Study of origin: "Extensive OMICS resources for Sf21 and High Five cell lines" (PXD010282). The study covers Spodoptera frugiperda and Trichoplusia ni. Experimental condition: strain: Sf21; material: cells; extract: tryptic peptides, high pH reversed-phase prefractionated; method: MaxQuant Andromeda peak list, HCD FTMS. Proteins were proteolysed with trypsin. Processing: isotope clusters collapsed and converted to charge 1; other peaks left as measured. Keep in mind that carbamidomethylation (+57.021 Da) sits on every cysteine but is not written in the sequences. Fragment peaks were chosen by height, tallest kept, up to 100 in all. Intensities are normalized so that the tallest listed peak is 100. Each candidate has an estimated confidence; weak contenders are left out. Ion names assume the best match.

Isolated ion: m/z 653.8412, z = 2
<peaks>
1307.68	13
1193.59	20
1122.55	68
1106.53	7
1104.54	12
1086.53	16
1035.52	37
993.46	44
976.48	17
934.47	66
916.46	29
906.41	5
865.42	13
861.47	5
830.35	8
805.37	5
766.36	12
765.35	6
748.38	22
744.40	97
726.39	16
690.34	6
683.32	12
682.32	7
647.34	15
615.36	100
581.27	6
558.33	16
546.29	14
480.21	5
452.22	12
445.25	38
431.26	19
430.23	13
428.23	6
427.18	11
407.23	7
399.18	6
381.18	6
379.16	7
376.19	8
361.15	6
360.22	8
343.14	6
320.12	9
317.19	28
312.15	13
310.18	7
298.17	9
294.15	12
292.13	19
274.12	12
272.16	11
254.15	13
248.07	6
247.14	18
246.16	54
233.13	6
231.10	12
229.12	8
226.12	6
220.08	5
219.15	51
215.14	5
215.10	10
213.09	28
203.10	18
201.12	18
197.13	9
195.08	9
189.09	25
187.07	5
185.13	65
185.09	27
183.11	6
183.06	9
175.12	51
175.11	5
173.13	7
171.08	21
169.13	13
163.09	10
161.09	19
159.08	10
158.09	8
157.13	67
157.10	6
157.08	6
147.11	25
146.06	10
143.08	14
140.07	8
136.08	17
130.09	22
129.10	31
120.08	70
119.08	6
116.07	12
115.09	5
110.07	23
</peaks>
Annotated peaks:
y1: 175.12
y2: 246.16
y3: 317.19
y4: 445.25
y5: 558.33
y6: 615.36
y7: 744.40
y8: 934.47
y9: 1035.52
y10: 1122.55
y11: 1193.59
b2: 185.13
b3: 272.16
y1-17: 158.09
y4-17: 428.23
y7-18: 726.39
y8-18: 916.46
y10-18: 1104.54
b3-18: 254.15
a2: 157.13
int AA-28: 115.09
int AA: 143.08
int AS: 159.08
int ST-28: 161.09
int ST-18: 171.08
int EG: 187.07
int ST: 189.09
int TW[+3.9949]-18: 274.12
int TW[+3.9949]: 292.13
int W[+3.9949]E: 320.12
int STW[+3.9949]: 379.16
Candidate: LASTW[+3.9949]EGIQAAR (prob. 0.90)
PTMs: oxidation to kynurenine on W5
Calculated monoisotopic mass: 1305.6677 Da
Intensity explained: 51%
Backbone bonds with an ion: 11 of 11
Observed mass: 1305.668 Da